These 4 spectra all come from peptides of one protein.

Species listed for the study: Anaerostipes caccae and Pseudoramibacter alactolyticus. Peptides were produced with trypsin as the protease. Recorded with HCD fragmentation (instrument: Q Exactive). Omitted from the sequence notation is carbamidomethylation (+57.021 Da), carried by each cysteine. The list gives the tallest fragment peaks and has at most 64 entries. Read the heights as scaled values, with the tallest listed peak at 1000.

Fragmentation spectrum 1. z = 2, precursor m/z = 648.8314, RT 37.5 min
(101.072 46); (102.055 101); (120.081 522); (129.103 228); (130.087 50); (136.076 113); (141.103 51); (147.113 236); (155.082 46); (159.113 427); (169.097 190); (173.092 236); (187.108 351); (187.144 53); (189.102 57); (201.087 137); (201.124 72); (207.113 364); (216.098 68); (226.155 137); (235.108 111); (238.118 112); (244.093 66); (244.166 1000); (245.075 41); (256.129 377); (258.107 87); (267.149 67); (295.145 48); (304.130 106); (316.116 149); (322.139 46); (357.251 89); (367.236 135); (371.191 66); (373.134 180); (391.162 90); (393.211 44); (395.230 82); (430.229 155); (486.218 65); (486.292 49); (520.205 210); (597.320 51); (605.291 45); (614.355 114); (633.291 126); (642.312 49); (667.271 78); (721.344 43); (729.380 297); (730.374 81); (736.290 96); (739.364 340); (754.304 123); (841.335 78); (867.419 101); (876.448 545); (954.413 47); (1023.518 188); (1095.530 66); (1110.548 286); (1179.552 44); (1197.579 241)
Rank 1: VSSFFDQEIPK
ID confidence: 99%
Close rivals: nothing close
Fragment ions: 244.166 = y2+, 876.448 = y7+, 120.081 = immonium F, 159.113 = a2+, 256.129 = b3-H2O+, 207.113 = internal SF-CO, 187.108 = b2+, 729.380 = y6+, 1110.548 = y9+, 1197.579 = y10+, 147.113 = y1+, 129.103 = y1-H2O+, 520.205 = internal FDQE, 169.097 = b2-H2O+, 1023.518 = y8+, 373.134 = internal DQE, 226.155 = y2-H2O+, 614.355 = y5+, 235.108 = internal SF, 304.130 = internal SSF-H2O, 102.055 = immonium E, 391.162 = internal FDQ, 357.251 = y3+, 258.107 = internal QE, 216.098 = internal DQ-CO, 267.149 = internal FF-CO, 371.191 = internal QEI, 244.093 = internal DQ, 486.218 = internal DQEI, 597.320 = y5-NH3+, 130.087 = y1-NH3+, 486.292 = y4+, 295.145 = internal FF, 101.072 = immonium Q, 322.139 = internal SSF

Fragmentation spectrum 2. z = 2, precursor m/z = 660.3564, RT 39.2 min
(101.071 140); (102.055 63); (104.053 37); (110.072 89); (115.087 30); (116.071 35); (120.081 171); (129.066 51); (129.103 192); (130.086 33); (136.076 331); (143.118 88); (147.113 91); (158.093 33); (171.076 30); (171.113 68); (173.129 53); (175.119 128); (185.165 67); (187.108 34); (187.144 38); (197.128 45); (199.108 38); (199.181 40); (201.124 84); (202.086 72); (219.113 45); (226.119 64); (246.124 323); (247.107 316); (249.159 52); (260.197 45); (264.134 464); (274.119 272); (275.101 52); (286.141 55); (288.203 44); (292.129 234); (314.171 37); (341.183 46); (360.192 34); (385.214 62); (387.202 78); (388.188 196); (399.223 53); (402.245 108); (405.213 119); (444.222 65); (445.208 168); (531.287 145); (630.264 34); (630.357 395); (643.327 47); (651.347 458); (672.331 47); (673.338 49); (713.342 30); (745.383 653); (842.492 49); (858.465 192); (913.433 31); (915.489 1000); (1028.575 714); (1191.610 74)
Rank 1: QYLGLDVENIR
ID confidence: 99%
Close rivals: nothing close
Fragment ions: 915.489 = y8+, 1028.575 = y9+, 745.383 = y6+, 264.134 = a2+, 651.347 = p-H2O++, 630.357 = y5+, 136.076 = immonium Y, 274.119 = b2-H2O+, 292.129 = b2+, 388.188 = b3-NH3+, 858.465 = y7+, 445.208 = b4-NH3+, 531.287 = y4+, 101.071 = a1+, 175.119 = y1+, 405.213 = b3+, 402.245 = y3+, 143.118 = internal LG-CO, 387.202 = b3-H2O+, 171.113 = internal LG, 444.222 = b4-H2O+, 102.055 = immonium E, 286.141 = internal GLD, 399.223 = internal LGLD, 275.101 = b2-NH3+, 672.331 = b6-H2O+, 288.203 = y2+, 158.093 = y1-NH3+

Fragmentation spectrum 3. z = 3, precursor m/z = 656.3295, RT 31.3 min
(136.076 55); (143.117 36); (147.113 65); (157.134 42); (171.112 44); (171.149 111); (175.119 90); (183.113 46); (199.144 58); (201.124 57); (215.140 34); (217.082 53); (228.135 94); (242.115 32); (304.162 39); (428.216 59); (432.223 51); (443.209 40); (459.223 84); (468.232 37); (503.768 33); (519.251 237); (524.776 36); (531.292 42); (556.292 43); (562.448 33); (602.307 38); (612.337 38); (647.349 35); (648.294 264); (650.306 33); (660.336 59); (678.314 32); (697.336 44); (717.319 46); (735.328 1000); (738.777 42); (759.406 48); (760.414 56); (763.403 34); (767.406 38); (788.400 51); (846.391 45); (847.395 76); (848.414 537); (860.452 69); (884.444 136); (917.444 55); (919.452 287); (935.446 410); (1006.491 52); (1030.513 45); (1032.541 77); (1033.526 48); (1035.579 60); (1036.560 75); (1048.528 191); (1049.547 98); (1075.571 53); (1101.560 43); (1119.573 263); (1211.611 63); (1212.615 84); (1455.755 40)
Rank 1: KYAGLDGTELAISESQER
ID confidence: 99%
Close rivals: nothing close
Fragment ions: 735.328 = y6+, 848.414 = y7+, 935.446 = b9+, 919.452 = y8+, 648.294 = y5+, 1119.573 = b11+, 519.251 = y4+, 1048.528 = b10+, 175.119 = y1+, 459.223 = b9-H2O++, 1032.541 = y9+, 660.336 = b13++, 201.124 = internal IS, 917.444 = b9-H2O+, 136.076 = immonium Y, 217.082 = internal SE, 432.223 = y3+, 788.400 = b8-H2O+, 717.319 = y6-H2O+, 183.113 = internal IS-H2O, 1030.513 = b10-H2O+, 171.112 = internal GL, 1101.560 = b11-H2O+, 304.162 = y2+, 468.232 = b9++, 524.776 = b10++, 143.117 = internal GL-CO
Likely also present: VVAYAHLHDVTVEGELGR, charge 3, m/z 655.68; its peaks: 199.144 = b2+, 531.292 = y5+, 759.406 = y7+, 860.452 = y8+, 1211.611 = y11+

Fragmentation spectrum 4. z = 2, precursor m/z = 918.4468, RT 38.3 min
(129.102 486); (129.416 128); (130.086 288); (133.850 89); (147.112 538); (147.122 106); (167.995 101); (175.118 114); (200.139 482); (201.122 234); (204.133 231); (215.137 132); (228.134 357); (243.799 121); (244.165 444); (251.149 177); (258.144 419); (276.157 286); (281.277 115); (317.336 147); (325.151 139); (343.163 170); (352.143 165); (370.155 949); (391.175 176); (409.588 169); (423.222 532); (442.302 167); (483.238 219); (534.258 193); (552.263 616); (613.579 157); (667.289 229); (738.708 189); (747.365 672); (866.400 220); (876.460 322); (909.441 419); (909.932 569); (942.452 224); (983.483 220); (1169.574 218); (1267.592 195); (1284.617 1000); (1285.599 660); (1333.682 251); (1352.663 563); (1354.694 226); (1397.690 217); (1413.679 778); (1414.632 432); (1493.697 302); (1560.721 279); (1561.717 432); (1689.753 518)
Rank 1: NLDAQGIRDSVDEFEK
ID confidence: 99%
Close rivals: nothing close
Fragment ions: 1284.617 = b12+, 1413.679 = b13+, 747.365 = y13++, 552.263 = y4+, 909.932 = p-NH3++, 147.112 = y1+, 423.222 = y3+, 1689.753 = b15+, 129.102 = y1-H2O+, 200.139 = a2+, 1561.717 = b14+ 13C, 909.441 = p-H2O++, 258.144 = y2-H2O+, 228.134 = b2+, 1493.697 = y13+, 130.086 = y1-NH3+, 276.157 = y2+, 1560.721 = b14+, 667.289 = y5+, 983.483 = b9+, 483.238 = b9-H2O++, 1169.574 = b11+, 1267.592 = b12-NH3+, 534.258 = y4-H2O+, 343.163 = b3+, 325.151 = b3-H2O+

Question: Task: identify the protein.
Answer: Phosphoribosylformylglycinamidine synthase (ANACAC_00434, B0MA60, Anaerostipes caccae).

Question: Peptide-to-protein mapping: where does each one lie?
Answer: QYLGLDVENIR (28-38), KYAGLDGTELAISESQER (536-553), VSSFFDQEIPK (625-635), NLDAQGIRDSVDEFEK (1020-1035).

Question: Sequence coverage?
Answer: Sequence coverage: 56/1249 residues, 4%.